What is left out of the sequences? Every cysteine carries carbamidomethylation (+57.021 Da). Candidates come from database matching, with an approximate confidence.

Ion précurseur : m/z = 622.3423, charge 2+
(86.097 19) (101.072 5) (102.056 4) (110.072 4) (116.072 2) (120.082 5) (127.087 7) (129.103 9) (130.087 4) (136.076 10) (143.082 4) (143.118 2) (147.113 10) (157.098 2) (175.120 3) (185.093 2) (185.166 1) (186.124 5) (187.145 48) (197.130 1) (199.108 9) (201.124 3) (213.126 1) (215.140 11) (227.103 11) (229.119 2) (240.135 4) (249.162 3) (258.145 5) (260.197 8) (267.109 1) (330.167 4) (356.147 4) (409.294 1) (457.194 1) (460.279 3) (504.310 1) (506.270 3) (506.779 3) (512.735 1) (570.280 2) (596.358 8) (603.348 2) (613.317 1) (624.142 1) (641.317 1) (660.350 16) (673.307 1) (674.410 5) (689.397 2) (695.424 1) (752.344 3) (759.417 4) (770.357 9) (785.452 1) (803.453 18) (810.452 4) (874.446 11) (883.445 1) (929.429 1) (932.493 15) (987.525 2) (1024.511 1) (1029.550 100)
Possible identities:
1. TLPEETLAEIK, 0.99
Modified residues: none
Calculated monoisotopic mass: 1242.6707 Da
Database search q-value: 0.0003
Organism: Pseudomonas aeruginosa
Measured neutral mass: 1242.670 Da
Residues the ladder does not order: T1-L2, T6-L7, A8-E9
Fragment annotation:
L/I immonium: 86.097
E immonium: 102.056
y1-H2O: 129.103
y1-NH3: 130.087
y1: 147.113
a2: 187.145
b2-H2O: 197.130
PE-CO internal: 199.108
b2: 215.140
PE internal: 227.103
y2: 260.197
PEE internal: 356.147
PEET internal: 457.194
y4: 460.279
y9-H2O(2+): 506.270
b5: 570.280
PEETLA internal: 641.317
y6: 674.410
y7: 803.453
y8: 932.493
y9: 1029.550

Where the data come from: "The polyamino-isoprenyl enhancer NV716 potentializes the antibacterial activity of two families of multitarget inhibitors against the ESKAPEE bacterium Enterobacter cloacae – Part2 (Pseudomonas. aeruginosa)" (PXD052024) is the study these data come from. The sample was prepared from Pseudomonas aeruginosa BWHPSA046. Sample details: strain: PAO1; material: total cell lysate; extract: streptavidin enrichment of desthiobiotin-clicked proteins. Enzymatic digestion was performed using trypsin. Measured on Q Exactive Plus. Multiply charged fragments may be listed at their singly charged m/z, since the data were charge-deconvoluted.